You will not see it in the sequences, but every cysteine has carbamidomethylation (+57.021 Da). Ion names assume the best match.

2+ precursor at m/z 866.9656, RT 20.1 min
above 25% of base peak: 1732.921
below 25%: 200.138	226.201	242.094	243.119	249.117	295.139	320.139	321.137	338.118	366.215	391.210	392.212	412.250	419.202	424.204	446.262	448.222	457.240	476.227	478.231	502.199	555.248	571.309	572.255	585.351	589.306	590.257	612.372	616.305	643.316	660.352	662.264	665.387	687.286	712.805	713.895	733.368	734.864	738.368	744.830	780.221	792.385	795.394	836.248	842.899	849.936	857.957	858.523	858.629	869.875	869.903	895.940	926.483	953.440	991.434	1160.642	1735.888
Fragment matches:
446.262,y4
733.368,y7 +GTE
424.204,y8 2+ +N
320.139,b3 +[Gln->pyro-Glu]-QAH
419.202,b4 +V
476.227,b5 +G
589.306,b6 +I
660.352,b7 +A
571.309,b6-H2O
643.316,b7-NH3
391.210,a4
857.957,precursor-H2O 2+
1732.921,precursor
Likeliest peptide: [Gln->pyro-Glu]-QAHVGIALLNGTEEGLK
ID confidence: 90%
Precursor error: +0.6 ppm
Bonds covered: 8 of 16
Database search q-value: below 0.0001
Taxon: Saccharomyces cerevisiae
Observed mass: 1731.917 Da
Residues the ladder does not order: Q1-H3, G11-E13, E14-K17

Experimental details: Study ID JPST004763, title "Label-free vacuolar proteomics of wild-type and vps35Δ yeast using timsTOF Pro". The sample material stems from Saccharomyces cerevisiae. Experimental condition: strain: BY4741; material: isolated vacuoles; genotype: vps35 deletion; time: stationary phase. enzyme=trypsin. Note that the instrument was timsTOF Pro.